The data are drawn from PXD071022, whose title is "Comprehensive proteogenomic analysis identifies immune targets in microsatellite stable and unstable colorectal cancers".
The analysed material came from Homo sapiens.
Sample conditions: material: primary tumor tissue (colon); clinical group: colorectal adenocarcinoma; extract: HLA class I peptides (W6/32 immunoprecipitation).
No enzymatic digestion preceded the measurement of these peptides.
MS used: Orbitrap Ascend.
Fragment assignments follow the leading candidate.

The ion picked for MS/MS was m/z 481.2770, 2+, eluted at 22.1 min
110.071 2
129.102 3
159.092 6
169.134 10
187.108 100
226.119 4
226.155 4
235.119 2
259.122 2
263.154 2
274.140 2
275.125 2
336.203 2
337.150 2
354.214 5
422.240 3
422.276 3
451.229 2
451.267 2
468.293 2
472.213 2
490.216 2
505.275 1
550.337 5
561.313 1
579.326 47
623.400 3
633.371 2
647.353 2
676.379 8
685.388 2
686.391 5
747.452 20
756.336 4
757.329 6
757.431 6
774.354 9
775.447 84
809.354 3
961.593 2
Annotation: 187.108 y2 | 775.447 b7 | 579.326 b5 | 747.452 a7 | 676.379 b6 | 757.431 b7-H2O | 354.214 b3 | 226.119 int. PQ | 226.155 b2 | 422.240 int. PQPV | 336.203 b3-H2O | 451.267 b4 | 451.229 int. PQPQ | 647.353 int. PQPQPV | 561.313 b5-H2O
Matches:
* KPQPQPVPA [confident]
PTMs: none
Theoretical neutral mass: 960.5393 Da
Mass error: +0.2 ppm
Share of listed intensity explained: 78%
Backbone bonds with an ion: 6 of 8
Protein: Lipoma-preferred partner (LPP, Q93052)
Taxon: Homo sapiens